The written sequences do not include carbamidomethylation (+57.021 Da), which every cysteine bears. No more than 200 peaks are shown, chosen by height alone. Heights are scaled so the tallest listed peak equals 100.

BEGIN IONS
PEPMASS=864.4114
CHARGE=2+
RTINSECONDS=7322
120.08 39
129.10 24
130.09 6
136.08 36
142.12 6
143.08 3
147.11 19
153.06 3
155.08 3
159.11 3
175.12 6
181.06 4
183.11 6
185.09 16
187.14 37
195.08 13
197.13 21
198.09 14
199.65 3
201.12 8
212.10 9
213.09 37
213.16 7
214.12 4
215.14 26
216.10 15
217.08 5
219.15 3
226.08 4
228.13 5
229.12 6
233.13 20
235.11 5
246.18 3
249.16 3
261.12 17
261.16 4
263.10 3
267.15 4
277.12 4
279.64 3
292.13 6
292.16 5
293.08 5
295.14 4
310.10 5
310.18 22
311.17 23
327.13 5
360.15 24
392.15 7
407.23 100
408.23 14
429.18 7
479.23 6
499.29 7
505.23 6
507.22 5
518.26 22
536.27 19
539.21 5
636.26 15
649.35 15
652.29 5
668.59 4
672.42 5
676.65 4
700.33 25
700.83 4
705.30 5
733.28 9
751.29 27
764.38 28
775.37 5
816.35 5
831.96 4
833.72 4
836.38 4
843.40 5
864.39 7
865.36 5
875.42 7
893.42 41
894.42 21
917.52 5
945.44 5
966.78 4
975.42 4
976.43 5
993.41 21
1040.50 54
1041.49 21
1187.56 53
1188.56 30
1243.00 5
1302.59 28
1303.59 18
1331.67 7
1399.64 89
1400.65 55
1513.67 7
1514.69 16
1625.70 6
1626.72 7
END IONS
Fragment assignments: immonium F 120.08, y1-H2O 129.10, y1-NH3 130.09, immonium Y 136.08, y1 147.11, internal PD-CO 185.09, a2 187.14, b2-H2O 197.13, internal TN-H2O 198.09, internal DL-CO 201.12, internal NP 212.10, internal PD 213.09, b2 215.14, internal TN 216.10, internal DL 229.12, internal PY-CO 233.13, internal DF-CO 235.11, internal PY 261.12, internal DF 263.10, internal FF-CO 267.15, internal FE 277.12, y2-H2O 292.16, internal FF 295.14, y2 310.18, b3-H2O 311.17, internal NPD 327.13, internal PDF 360.15, internal FED 392.15, y3 407.23, y3 iso1 408.23, internal FEDL 505.23, internal PDFF 507.22, y4-H2O 518.26, y4 536.27, internal DFFE 539.21, internal PDFFE 636.26, y5 649.35, y11(2+) 700.33, y11(2+) iso1 700.83, internal PDFFED 751.29, y6 764.38, y7-H2O 875.42, y7 893.42, y7 iso1 894.42, y8 1040.50, y8 iso1 1041.49, y9 1187.56, y9 iso1 1188.56, y10 1302.59, y10 iso1 1303.59, y11 1399.64, y11 iso1 1400.65, y12 1513.67
Best match: ITNPDFFEDLEPYK - 99%
Calculated mass: 1726.8090 Da | Error: -0.4 ppm | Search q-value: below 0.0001 | Organism: Mytilus edulis | Neutral mass: 1726.808 Da | Order taken from the database: I1-T2

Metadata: Species sampled: Mytilus edulis. Conditions of this sample: material: digestive gland mitochondria; extract: phosphoprotein enrichment; treatment: normoxic control. Proteins were subjected to digestion with trypsin. Mass spectrometer: Q Exactive.